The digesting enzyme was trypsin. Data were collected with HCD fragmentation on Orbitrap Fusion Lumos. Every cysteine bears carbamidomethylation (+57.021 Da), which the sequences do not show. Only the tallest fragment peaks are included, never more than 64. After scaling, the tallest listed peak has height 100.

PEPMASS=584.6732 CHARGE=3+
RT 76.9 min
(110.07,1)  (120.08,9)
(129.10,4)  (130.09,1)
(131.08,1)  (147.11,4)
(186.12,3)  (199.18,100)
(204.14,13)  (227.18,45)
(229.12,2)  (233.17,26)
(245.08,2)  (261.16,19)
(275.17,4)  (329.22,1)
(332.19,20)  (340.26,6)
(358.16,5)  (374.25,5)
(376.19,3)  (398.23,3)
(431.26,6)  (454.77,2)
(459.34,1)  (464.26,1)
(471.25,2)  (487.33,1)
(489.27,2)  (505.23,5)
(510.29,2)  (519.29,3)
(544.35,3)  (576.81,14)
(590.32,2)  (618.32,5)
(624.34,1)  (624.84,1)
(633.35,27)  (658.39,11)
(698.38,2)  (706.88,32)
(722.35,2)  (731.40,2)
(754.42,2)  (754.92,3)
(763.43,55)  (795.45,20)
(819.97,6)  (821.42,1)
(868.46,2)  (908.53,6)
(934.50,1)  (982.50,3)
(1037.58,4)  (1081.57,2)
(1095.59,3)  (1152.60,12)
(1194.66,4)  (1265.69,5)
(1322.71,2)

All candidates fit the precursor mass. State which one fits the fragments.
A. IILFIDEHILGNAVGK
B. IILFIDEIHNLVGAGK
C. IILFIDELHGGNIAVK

B; IILFIDEIHNLVGAGK. Per candidate, the matched b and y ions number 18 for A, 23 for B and 20 for C.

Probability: 99%
Peak assignments: 110.07: imm(H) | 120.08: imm(F) | 129.10: y1-H2O | 130.09: y1-NH3 | 147.11: y1 | 186.12: y2-H2O | 199.18: a2 | 204.14: y2 | 227.18: b2 | 229.12: ID internal | 233.17: LF-CO internal | 245.08: DE internal | 261.16: LF internal | 275.17: y3 | 332.19: y4 | 340.26: b3 | 358.16: IDE internal | 374.25: ILF internal | 376.19: FID internal | 398.23: y8^2 | 431.26: y5 | 454.77: y9^2 | 459.34: a4 | 464.26: HNLV internal | 471.25: IDEI internal | 487.33: b4 | 489.27: LFID internal | 505.23: FIDE internal | 510.29: y10-H2O^2 | 519.29: y10^2 | 544.35: y6 | 576.81: y11^2 | 624.34: y12-H2O^2 | 624.84: y12-NH3^2 | 633.35: y12^2 | 658.39: y7 | 698.38: y13-NH3^2 | 706.88: y13^2 | 754.42: y14-H2O^2 | 754.92: y14-NH3^2 | 763.43: y14^2 | 795.45: y8 | 819.97: y15^2 | 908.53: y9 | 1037.58: y10 | 1152.60: y11 | 1265.69: y12